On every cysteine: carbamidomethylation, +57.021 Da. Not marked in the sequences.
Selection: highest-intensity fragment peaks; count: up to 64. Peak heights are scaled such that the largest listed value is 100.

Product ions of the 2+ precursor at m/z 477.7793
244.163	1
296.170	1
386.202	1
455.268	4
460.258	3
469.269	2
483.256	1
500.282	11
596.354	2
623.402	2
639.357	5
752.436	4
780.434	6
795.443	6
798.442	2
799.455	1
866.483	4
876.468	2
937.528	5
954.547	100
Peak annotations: y3-NH3 = 386.202 | b5 = 455.268 | precursor-NH3++ = 469.269 | y4-NH3 = 483.256 | y4 = 500.282 | y5-NH3 = 639.357 | a8 = 752.436 | b8 = 780.434 | y7-NH3 = 795.443 | y8-NH3 = 866.483 | precursor = 954.547
Peptide: AAGVRPVER
Certainty: very likely
Runners-up: nothing close
Chemical formula: C40H71N15O12 | Theoretical neutral mass: 953.5407 Da | Precursor mass error: +3.5 ppm | Cleavages seen: 2 of 8 | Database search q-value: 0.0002 | From protein: Circularly permuted ATP-grasp type 2 protein (CCNA_01674, A0A0H3C758) | Species: Caulobacter vibrioides | Residues the ladder does not order: A1-R5, P6-E8

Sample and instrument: The sample under study is from Caulobacter vibrioides NA1000. Sample details: strain: NA1000; material: whole cells. The digestion used trypsin. Instrument = timsTOF Pro.